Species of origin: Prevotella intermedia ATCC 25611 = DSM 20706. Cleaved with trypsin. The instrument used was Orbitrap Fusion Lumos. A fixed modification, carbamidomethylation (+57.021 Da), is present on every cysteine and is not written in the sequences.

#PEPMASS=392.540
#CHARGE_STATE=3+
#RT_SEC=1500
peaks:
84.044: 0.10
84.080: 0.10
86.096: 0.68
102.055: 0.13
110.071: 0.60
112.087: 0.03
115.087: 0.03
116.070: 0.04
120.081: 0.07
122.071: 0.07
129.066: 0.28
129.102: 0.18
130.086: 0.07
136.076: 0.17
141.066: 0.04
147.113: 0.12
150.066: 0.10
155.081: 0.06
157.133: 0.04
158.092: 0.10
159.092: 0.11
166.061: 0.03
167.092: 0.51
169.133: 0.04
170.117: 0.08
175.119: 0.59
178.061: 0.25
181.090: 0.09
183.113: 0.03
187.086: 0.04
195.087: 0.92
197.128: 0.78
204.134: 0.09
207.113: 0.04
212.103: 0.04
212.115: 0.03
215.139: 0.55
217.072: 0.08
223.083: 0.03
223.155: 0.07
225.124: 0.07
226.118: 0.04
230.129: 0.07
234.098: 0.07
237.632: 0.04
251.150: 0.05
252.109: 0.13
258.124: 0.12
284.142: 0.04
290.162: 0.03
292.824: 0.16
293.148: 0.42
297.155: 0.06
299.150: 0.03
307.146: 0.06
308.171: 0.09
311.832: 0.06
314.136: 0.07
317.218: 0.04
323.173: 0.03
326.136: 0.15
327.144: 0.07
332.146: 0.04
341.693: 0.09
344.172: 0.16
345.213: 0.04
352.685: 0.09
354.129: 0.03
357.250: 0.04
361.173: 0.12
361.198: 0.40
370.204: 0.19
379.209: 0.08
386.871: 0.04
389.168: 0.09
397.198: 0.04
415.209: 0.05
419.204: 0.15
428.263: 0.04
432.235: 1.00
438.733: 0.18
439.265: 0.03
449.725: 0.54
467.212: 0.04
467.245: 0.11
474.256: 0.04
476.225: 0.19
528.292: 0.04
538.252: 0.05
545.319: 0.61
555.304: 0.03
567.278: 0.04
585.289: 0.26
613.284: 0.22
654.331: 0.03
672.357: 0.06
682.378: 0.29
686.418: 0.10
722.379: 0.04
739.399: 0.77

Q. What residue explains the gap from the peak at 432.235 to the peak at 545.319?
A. Delta = 113.084; match: leucine or isoleucine (L/I) (residue mass 113.084).

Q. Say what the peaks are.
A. 175.119 -> y1, 361.198 -> y2, 432.235 -> y3, 545.319 -> y4, 682.378 -> y5, 341.693 -> y5²⁺, 739.399 -> y6, 370.204 -> y6²⁺, 438.733 -> y7²⁺, 292.824 -> y7³⁺, 467.245 -> y8²⁺, 311.832 -> y8³⁺, 158.092 -> y1-NH3, 344.172 -> y2-NH3, 415.209 -> y3-NH3, 528.292 -> y4-NH3, 722.379 -> y6-NH3, 225.124 -> b2-H2O, 419.204 -> b4-H2O, 476.225 -> b5-H2O, 613.284 -> b6-H2O, 307.146 -> b6-H2O²⁺, 102.055 -> a1, 215.139 -> a2, 167.092 -> internal GH-CO, 195.087 -> internal GH, 223.155 -> internal HL-CO, 230.129 -> internal AW-CO, 251.150 -> internal HL, 252.109 -> internal GHG, 258.124 -> internal AW, 308.171 -> internal IGH, 332.146 -> internal HGH, 379.209 -> internal GHLA, 389.168 -> internal GHGH, 84.044 -> immonium E-H2O, 86.096 -> immonium L/I, 110.071 -> immonium H, 112.087 -> immonium R-NH3, 159.092 -> immonium W

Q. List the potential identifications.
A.
* EIGHGHLAWR (secure)